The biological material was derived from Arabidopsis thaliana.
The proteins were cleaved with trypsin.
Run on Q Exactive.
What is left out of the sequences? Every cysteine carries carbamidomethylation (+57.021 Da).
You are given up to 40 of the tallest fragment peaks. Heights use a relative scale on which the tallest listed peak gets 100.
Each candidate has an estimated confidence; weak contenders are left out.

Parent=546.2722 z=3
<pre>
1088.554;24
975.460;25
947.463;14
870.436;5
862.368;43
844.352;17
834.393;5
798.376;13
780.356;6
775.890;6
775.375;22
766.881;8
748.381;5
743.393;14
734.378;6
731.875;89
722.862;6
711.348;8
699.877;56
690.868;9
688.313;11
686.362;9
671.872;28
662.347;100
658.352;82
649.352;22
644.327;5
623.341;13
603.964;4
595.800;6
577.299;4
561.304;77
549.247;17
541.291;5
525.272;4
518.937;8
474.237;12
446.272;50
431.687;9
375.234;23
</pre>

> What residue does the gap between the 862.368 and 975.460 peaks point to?
The gap amounts to 113.092; the matching residue is leucine or isoleucine (L/I) at residue mass 113.084.

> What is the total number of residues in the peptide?
15 residues in total.

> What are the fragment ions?
375.234 (y3 +LSR) | 446.272 (y4 +A) | 561.304 (y5 +D) | 662.347 (y6 +T) | 1088.554 (y10) | 658.352 (y12^2 +AR) | 731.875 (y13^2 +M(ox)) | 775.375 (y14^2 +S) | 549.247 (b5) | 862.368 (b8 +PES) | 431.687 (b8^2) | 975.460 (b9 +L) | 644.327 (y6-H2O) | 649.352 (y12-H2O^2) | 722.862 (y13-H2O^2) | 766.881 (y14-NH3^2) | 798.376 (b8-CH4SO) | 844.352 (b8-H2O) | 947.463 (a9)

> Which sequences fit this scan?
SSM(ox)ARPESLTDALSR [confident, 99%]